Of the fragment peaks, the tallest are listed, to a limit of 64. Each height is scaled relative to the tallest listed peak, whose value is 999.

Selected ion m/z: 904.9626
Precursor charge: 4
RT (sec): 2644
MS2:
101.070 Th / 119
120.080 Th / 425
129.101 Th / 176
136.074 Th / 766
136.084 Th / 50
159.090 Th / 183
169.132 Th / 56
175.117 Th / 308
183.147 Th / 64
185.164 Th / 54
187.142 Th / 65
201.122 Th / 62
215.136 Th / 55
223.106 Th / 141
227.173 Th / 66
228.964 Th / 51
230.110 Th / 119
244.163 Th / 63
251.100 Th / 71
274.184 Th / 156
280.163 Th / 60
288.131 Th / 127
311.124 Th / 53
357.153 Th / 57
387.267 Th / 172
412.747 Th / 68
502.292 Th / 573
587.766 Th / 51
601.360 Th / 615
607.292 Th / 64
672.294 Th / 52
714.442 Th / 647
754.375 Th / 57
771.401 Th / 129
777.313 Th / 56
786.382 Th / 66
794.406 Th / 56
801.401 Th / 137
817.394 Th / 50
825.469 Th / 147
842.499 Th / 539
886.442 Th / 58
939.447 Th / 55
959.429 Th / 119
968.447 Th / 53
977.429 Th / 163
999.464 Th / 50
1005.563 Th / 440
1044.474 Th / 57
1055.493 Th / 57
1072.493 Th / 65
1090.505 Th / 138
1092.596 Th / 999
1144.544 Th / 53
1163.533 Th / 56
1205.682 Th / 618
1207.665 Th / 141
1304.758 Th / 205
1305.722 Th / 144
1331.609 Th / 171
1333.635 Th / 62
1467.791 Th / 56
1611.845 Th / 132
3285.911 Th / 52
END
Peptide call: WTSMGVDSLLTGTITQNAEGSYVISYQLVDIVR, 0.99
Formula: C160H254N40O53S; Theoretical neutral mass: 3615.8131 Da; Error: +2.3 ppm; Taxon: Vibrio cholerae; Measured neutral mass: 3615.821 Da
Ion assignments:
y9+ 1092.596
imm. Y 136.074
y6+ 714.442
y10+ 1205.682
y5+ 601.360
y4+ 502.292
y7+ 842.499
y8+ 1005.563
y1+ 175.117
imm. W 159.090
y3+ 387.267
b13-H2O+ 1331.609
b9+ 977.429
y2+ 274.184
y7-NH3+ 825.469
internal-SY-CO 223.106
b10+ 1090.505
y14+ 1611.845
b2+ 288.131
imm. Q 101.070
internal-TQ 230.110
internal-SY 251.100
y7-H2O++ 412.747
internal-LL 227.173
internal-LT-CO 187.142
b10-H2O+ 1072.493
internal-SL 201.122
b3-H2O+ 357.153
b7+ 777.313
y12+ 1467.791
internal-LT 215.136

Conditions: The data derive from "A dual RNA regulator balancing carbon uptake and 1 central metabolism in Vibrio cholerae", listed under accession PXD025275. Taxonomy: Vibrio cholerae O1 biovar El Tor str. N16961. The peptides result from digestion with trypsin. Acquired on Q Exactive Plus with HCD.